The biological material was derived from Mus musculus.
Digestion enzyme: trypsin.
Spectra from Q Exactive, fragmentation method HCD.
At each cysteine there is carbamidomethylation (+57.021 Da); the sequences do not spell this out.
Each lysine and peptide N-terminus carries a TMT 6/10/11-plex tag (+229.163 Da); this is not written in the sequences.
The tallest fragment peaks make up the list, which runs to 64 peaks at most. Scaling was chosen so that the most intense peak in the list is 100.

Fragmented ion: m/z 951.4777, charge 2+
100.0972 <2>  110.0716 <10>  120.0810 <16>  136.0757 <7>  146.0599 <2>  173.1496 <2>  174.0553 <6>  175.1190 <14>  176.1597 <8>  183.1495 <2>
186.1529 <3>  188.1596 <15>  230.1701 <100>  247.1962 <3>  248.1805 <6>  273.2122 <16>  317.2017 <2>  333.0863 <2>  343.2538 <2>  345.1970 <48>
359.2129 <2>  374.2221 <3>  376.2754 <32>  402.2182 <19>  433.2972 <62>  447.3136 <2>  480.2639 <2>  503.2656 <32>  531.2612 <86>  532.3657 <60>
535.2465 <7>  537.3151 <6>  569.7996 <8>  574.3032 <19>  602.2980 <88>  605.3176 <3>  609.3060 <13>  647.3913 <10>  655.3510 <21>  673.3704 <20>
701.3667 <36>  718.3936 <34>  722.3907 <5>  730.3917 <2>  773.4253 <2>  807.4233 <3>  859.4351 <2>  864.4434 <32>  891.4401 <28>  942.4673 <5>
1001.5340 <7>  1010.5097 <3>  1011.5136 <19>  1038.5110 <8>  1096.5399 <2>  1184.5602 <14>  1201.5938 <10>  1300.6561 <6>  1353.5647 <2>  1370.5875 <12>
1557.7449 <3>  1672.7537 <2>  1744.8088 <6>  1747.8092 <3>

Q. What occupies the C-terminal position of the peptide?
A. Lysine, written K.

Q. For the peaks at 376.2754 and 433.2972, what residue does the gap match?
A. The residue mass of glycine (G) is 57.0215, which matches the gap of 57.0218.

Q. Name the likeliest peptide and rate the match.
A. {"DGEAVW[Trp->Kynurenin]FGCDVGK": "fairly confident"}

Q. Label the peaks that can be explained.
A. 120.08: imm(F), 230.17: whole tag, 317.20: a1, 333.09: int(GCD), 345.20: b1, 374.22: a2, 376.28: y1, 402.22: b2, 433.30: y2, 503.27: a3, 531.26: b3, 532.37: y3, 574.30: a4, 602.30: b4, 647.39: y4, 673.37: a5, 701.37: b5, 807.42: y5, 864.44: y6, 891.44: b6, 942.47: prec-18^2+, 1010.51: a7, 1011.51: y7, 1038.51: b7, 1184.56: y8-17, 1201.59: y8, 1300.66: y9, 1370.59: b10, 1557.74: y12